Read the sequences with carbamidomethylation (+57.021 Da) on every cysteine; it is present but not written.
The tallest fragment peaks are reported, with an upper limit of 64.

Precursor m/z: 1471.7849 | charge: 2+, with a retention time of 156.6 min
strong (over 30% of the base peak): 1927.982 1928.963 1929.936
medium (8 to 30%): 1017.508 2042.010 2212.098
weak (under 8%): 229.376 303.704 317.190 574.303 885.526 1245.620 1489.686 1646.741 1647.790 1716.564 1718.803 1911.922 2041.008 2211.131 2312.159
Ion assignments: {"y3": 317.190, "y6": 574.303, "y10": 1017.508, "y12": 1245.620, "y17": 1646.741, "y20": 1927.982, "y21": 2041.008, "y23": 2211.131}
Peptide: FTVLTAVGLLPIAASGADLDQLMAGAEAAR, probability 0.60

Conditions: The sample material stems from Streptococcus mutans serotype C. Sample conditions: material: cytoplasmic membrane; medium: Terleckyj defined medium; genotype: srtA deletion. For digestion, trypsin was used. Source instrument: Q Exactive HF.